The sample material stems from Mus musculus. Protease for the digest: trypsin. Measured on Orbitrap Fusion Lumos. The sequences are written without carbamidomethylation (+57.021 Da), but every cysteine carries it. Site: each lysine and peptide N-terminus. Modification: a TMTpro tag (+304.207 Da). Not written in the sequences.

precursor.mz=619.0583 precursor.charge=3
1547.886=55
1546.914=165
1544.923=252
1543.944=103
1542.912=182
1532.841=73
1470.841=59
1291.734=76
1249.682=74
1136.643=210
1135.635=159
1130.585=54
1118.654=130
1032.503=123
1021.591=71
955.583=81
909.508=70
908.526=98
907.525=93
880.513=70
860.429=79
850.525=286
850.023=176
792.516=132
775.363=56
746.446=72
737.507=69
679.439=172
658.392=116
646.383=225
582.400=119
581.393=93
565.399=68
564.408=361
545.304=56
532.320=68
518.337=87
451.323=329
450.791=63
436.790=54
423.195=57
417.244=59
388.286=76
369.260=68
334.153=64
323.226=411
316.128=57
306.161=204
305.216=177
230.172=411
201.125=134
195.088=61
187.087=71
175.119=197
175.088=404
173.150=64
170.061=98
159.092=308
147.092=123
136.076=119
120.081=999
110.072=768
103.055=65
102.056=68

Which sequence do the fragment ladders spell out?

From precursor m/z 619.0583 and charge 3+, the neutral mass comes to 1854.153 Da.

y series, reading in from the C-terminus, initial value water plus a proton (19.018):
y1 451.323: +432.305 = K(+304.21)
y2 564.408: +113.085 = L/I
y3 679.439: +115.031 = D
y4 792.516: +113.077 = L/I
y5 955.583: +163.067 = Y
y6 1118.654: +163.071 = Y
Taking the last y ion from MH+ leaves 736.51 = K(+304.21) with the terminal +304.21

Stepping through the b ions from the N-terminus, beginning from a proton (1.007):
b1 737.507: +736.500 = K(+304.21) with the terminal +304.21
b? 1291.734: +554.227 = a gap, not read here
The whole peptide (MH+ - H2O) lies 545.42 above the last b ion, matching a gap, not read here

We match the spectrum to KYYLDLK, calculated mass 1854.144 Da. The ladders do not distinguish L from I.

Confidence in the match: confident
Fragment annotation:
* 136.076 = immonium Y
* 305.216 = tag ion
* 369.260 = b1++
* 450.791 = b2++
* 451.323 = y1
* 532.320 = b3++
* 564.408 = y2
* 646.383 = b5++
* 679.439 = y3
* 737.507 = b1
* 792.516 = y4
* 955.583 = y5
* 1118.654 = y6
* 1291.734 = b5